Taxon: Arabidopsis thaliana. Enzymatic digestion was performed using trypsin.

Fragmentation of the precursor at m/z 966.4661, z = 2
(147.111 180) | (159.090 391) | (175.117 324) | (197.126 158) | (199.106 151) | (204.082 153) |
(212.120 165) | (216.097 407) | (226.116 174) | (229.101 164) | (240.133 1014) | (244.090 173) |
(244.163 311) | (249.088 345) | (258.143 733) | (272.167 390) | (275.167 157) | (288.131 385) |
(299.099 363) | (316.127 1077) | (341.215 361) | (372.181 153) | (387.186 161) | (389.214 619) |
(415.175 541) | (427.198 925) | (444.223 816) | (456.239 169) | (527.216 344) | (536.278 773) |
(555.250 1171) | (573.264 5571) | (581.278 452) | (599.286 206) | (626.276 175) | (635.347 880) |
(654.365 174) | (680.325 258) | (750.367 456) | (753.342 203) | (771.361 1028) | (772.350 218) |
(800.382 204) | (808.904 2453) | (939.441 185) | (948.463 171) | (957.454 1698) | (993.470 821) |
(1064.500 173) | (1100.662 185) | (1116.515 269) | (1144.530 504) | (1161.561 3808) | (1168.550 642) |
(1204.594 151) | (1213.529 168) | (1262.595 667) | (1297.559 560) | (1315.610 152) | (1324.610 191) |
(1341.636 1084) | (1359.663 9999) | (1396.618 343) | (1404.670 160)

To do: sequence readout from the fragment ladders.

The uncharged mass of the precursor at m/z 966.4661 (2+) is 1930.918 Da.

y ions, from the C-terminus, starting at water plus a proton (19.018):
y1 147.111: +128.093 = K
y2 275.167: +128.056 = Q
y3 389.214: +114.047 = N
y4 536.278: +147.064 = F
y5 635.347: +99.069 = V
y6 750.367: +115.020 = D
y8 993.470: +243.103 = a gap that fits D + K, or D + Q, or E + N, or G + W (order open)
y9 1064.500: +71.030 = A
y10 1161.561: +97.061 = P
y11 1262.595: +101.034 = T
y12 1359.663: +97.068 = P
Subtracting the last y ion from MH+: 572.26 = residues not identified by this step

Reading from the N-terminal end, the b series starts at a proton (1.007):
b2 316.127: +315.120 = a gap that fits E + W (order open)
b3 444.223: +128.096 = K
b4 573.264: +129.041 = E
b6 771.361: +198.097 = a gap that fits P + T (order open)
b8 939.441: +168.080 = a gap that fits A + P (order open)
b? 1297.559: +358.118 = residues not identified by this step
b? 1396.618: +99.059 = V

What the steps support is (315.120 Da)KEPTPA(243.103 Da)DVFNQK; they leave the rest open.

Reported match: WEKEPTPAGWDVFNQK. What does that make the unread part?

Gap 315.120 -> WE (315.122)
Gap 243.103 -> GW (243.101)
Whole peptide: calculated 1930.921 Da, measured 1930.918.

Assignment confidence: very strong
Interpreted peaks:
147.111 y1
159.090 imm. W
199.106 PT internal
226.116 PAG internal
258.143 y2-NH3
275.167 y2
288.131 a2
316.127 b2
372.181 y3-NH3
387.186 EKE internal
389.214 y3
427.198 b3-NH3
444.223 b3
456.239 KEPT internal
536.278 y4
555.250 b4-H2O
573.264 b4
581.278 y10^2
635.347 y5
680.325 y12^2
750.367 y6
753.342 b6-H2O
771.361 b6
772.350 b13^2
800.382 y14-NH3^2
808.904 y14^2
939.441 b8
957.454 precursor-H2O^2
993.470 y8
1064.500 y9
1144.530 y10-NH3
1161.561 y10
1262.595 y11
1297.559 b11
1341.636 y12-H2O
1359.663 y12
1396.618 b12